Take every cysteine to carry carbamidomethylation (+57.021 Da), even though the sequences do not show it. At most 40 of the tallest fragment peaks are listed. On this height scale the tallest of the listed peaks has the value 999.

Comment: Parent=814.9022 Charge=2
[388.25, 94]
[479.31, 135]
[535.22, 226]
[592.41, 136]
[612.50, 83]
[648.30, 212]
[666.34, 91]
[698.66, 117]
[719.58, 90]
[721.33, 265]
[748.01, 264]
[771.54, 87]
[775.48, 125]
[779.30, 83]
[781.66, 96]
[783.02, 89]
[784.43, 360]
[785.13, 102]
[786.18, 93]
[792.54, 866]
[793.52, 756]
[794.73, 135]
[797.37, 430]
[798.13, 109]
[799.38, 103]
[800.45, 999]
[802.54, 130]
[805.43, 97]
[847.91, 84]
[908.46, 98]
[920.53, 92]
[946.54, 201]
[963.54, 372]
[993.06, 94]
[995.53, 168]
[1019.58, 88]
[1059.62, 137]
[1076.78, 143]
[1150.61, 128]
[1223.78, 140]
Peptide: EFEFLK(carb)AELNSMK (prob. 90%)
Modified residues: carbamylation on K6
Molecular formula: C73H113N17O23S
Mass error: -1.1 ppm
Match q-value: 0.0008
Protein: 8-amino-7-oxononanoate synthase 1 (kbl, O31777)
Location: 4-16
Organism: Bacillus subtilis
Measured neutral mass: 1627.790 Da
Marked peaks: 388.25 (b3-H2O) | 479.31 (y4) | 535.22 (b4-H2O) | 592.41 (y5) | 612.50 (y10^2) | 648.30 (b5-H2O) | 666.34 (b5) | 721.33 (y6) | 775.48 (y7-NH3) | 792.54 (y7) | 908.46 (b7) | 946.54 (y8-NH3) | 963.54 (y8) | 1019.58 (b8-H2O) | 1059.62 (y9-NH3) | 1076.78 (y9) | 1150.61 (b9) | 1223.78 (y10)

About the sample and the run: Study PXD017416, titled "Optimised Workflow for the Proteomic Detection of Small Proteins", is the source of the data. Organism: Bacillus subtilis subsp. subtilis str. 168. Protein cleavage by trypsin. The fragments were produced by CID. MS2 resolution: low (0.5 m/z tolerance).